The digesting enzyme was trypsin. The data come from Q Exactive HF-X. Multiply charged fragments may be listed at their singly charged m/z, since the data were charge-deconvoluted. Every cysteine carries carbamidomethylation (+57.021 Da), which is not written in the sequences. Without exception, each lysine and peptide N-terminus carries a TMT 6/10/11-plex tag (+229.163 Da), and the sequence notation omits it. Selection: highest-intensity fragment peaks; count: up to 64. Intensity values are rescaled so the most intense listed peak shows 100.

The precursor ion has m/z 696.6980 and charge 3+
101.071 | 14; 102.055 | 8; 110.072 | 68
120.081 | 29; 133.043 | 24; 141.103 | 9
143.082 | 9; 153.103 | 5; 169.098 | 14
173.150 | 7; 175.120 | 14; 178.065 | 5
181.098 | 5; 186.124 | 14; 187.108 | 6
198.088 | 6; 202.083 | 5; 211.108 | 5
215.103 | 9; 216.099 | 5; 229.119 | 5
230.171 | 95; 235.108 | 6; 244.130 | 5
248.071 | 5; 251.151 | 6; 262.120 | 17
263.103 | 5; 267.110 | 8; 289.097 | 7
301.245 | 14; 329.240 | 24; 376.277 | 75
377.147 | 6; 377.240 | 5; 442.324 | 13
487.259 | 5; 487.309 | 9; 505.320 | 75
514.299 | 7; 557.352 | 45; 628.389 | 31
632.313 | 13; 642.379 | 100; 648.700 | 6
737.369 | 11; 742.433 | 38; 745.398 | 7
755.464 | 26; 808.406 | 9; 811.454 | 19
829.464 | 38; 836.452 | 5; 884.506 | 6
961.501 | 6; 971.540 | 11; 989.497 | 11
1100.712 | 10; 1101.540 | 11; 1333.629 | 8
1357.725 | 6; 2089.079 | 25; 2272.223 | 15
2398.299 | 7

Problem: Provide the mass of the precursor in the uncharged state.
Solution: It is 2087.072 Da, since (m/z − 1.00728) × 3 gives that value.

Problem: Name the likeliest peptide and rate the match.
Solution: VLDANSCQSELHEK, probability 0.99

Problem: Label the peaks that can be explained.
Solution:
y1 +K 376.277
y2 +E 505.320
y3 +H 642.379
y4 +L 755.464
y5 +E 884.506
y6 +S 971.540
b1 +V 329.240
b2 +L 442.324
b3 +D 557.352
b4 +A 628.389
b5 +N 742.433
b6 +S 829.464
b7 +C 989.497
b10 +QSE 1333.629
y2-H2O 487.309
b6-H2O 811.454
a1 301.245
a7 961.501
internal-QS-H2O 198.088
internal-NS 202.083
internal-QS 216.099
internal-LD 229.119
internal-SC 248.071
internal-LH 251.151
internal-HE 267.110
internal-CQ 289.097
immonium Q 101.071
immonium E 102.055
immonium H 110.072
immonium C(cam) 133.043
tag ion 230.171

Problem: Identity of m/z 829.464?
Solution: The annotation at m/z 829.464 is b6, which stands for the first 6 residues (VLDANS), charge 1+.

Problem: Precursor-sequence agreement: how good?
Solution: The calculated m/z comes out at 696.6980, for an error of -0.1 ppm.

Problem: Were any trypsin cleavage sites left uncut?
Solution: No, none.

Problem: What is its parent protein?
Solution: Serine/threonine-protein kinase MARK2 (MARK2, Q7KZI7), residues 717 to 730.